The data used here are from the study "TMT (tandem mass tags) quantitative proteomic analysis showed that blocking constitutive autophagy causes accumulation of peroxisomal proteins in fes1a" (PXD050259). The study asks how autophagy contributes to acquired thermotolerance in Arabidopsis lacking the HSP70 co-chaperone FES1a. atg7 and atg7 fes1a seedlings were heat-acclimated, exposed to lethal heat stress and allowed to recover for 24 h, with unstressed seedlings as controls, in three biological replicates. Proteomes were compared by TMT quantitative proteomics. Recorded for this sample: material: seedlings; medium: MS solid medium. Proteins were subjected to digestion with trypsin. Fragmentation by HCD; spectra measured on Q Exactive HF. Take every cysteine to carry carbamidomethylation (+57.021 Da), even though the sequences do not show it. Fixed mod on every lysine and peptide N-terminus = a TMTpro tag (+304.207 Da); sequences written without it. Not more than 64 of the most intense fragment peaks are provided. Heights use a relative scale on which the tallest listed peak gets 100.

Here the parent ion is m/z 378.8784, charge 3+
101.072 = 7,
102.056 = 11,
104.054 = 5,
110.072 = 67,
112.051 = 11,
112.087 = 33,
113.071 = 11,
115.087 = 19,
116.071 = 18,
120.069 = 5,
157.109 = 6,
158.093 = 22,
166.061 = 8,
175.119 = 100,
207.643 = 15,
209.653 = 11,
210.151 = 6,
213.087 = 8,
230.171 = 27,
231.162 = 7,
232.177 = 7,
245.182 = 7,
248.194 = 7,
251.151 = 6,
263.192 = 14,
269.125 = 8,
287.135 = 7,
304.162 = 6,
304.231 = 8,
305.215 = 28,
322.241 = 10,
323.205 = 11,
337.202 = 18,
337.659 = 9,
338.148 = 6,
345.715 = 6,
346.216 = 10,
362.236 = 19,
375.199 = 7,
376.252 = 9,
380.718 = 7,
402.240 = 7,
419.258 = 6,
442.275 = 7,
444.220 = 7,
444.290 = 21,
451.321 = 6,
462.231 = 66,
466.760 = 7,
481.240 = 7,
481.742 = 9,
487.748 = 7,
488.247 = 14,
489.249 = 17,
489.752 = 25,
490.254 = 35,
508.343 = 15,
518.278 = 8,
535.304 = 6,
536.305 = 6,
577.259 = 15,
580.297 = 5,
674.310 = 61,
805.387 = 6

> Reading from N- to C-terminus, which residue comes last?
The residue is arginine (R).

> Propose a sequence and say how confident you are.
RPDSAER (almost certain)

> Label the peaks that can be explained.
102.056 [immonium E], 112.087 [immonium R-NH3], 157.109 [y1-H2O], 158.093 [y1-NH3], 175.119 [y1], 231.162 [b1++], 287.135 [y2-NH3], 304.162 [y2], 305.215 [whole tag], 337.202 [b3++], 337.659 [y6++], 375.199 [y3], 380.718 [b4++], 444.220 [y4-H2O], 462.231 [y4], 577.259 [y5], 674.310 [y6]